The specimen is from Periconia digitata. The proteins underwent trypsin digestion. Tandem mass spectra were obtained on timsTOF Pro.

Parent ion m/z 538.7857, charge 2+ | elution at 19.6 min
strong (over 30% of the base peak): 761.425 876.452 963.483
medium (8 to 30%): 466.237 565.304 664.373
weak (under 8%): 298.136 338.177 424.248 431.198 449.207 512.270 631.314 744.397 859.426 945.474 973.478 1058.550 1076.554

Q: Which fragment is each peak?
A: [(298.136, "b3-H2O"), (338.177, "y2"), (449.207, "y3-NH3"), (466.237, "y3"), (512.270, "b5"), (565.304, "y4"), (664.373, "y5"), (744.397, "y6-NH3"), (761.425, "y6"), (859.426, "y7-NH3"), (876.452, "y7"), (945.474, "y8-H2O"), (963.483, "y8")]

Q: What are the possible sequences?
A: ISDPVVQYR
Confidence: high